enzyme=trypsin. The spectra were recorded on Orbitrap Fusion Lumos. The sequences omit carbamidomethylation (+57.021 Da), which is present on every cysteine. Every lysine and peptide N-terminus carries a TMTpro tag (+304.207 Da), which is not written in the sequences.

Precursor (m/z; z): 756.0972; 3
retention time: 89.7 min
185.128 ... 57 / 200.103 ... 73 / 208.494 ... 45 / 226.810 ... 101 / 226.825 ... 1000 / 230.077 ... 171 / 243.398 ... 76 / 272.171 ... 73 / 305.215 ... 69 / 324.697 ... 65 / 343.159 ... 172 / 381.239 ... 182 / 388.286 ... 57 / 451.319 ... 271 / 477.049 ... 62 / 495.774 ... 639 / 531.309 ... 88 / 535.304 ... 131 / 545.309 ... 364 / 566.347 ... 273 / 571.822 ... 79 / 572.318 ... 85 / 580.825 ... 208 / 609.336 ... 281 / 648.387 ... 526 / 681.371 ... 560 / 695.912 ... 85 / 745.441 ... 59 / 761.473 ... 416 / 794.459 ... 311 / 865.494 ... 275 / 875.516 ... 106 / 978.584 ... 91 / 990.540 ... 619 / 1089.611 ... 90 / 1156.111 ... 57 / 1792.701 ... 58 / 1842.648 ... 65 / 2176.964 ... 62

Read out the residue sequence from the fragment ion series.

The precursor at m/z 756.0972 with charge 3+ has a neutral mass of 2265.270 Da.

y ions in order from the C-terminus, measured from water plus a proton (19.018):
y1 451.319: +432.301 = K(+304.21)
y2 566.347: +115.028 = D
y3 681.371: +115.024 = D
y4 794.459: +113.088 = L/I
y5 865.494: +71.035 = A
y6 978.584: +113.090 = L/I
Between the last y ion and the whole peptide (MH+): 1287.69 = an unread stretch

Starting from a proton (1.007), the b series reads from the N-terminus:
b2 535.304: +534.297 = a gap (could be E + T, or M + V, after taking off the terminal +304.21, in either order)
b3 648.387: +113.083 = L/I
b4 761.473: +113.086 = L/I
b5 875.516: +114.043 = N
b6 990.540: +115.024 = D
b7 1089.611: +99.071 = V

Given the precursor mass, the b ion at 1089.611 and the y ion at 978.584 break bonds that are 199.09 apart: a gap (could be A + Q, in either order)

What the steps support is [534.297]LLNDV[199.09]LALDDK; they leave the rest open. Read L as L or I.

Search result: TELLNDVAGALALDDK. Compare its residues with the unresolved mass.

534.297: [TMTpro]-TE, 534.297 by calculation
199.09: AGA, 199.096 by calculation
Peptide mass: 2265.271 Da (calculated).

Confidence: 0.99
Assigned peaks: 451.32 is y1; 566.35 is y2; 681.37 is y3; 794.46 is y4; 865.49 is y5; 978.58 is y6; 535.30 is b2; 648.39 is b3; 761.47 is b4; 875.52 is b5; 990.54 is b6; 1089.61 is b7; 545.31 is y8-NH3^2+; 580.83 is y9-NH3^2+; 185.13 is internal-AL; 200.10 is internal-AGA; 230.08 is internal-ND; 343.16 is internal-LND; 305.22 is tag ion